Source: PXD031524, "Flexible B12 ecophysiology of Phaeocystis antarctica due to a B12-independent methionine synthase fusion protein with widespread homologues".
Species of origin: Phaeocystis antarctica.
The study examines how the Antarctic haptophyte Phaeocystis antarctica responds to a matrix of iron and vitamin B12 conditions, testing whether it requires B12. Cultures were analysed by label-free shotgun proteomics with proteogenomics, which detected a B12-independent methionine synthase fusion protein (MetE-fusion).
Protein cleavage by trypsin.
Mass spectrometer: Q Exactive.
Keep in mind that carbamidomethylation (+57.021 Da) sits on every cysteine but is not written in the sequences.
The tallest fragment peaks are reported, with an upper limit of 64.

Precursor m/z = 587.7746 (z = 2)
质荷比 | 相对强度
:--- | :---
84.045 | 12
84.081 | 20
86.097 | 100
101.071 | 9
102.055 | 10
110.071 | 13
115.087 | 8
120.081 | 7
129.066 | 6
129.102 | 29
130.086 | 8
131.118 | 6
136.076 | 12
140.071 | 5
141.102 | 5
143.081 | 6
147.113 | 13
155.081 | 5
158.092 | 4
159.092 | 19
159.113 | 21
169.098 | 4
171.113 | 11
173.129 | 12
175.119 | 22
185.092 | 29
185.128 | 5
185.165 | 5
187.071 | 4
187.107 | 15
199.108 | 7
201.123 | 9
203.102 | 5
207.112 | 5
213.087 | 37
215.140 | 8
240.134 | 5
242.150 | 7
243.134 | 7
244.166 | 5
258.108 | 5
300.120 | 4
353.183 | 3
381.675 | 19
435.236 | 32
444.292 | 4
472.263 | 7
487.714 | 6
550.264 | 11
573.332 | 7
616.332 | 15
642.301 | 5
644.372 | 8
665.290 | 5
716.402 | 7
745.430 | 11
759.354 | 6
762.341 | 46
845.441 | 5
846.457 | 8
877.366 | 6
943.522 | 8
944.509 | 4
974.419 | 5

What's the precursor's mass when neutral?
First m/z − 1.00728, then × 2: 1173.535 Da.

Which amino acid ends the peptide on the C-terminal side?
It is arginine (R).

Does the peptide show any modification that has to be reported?
No, none.

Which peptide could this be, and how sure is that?
LSPDPDDPYR, secure

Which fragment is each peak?
immonium L/I	86.097
y6	762.341
y3	435.236
y1	175.119
y6(2+)	381.675
a2	173.129
immonium Y	136.076
y4	550.264
b2	201.123
y8(2+)	487.714
y7	877.366
y5	665.290
y8	974.419
SPD internal	300.120
y1-NH3	158.092

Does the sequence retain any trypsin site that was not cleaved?
None.

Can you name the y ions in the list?
y1, y3, y4, y5, y6, y7 and y8.

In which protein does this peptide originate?
UTP-monosaccharide-1-phosphate uridylyltransferase (PANT1444_LOCUS21792, A0A7S0I6A8), residues 55 to 64.

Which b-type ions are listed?
b2.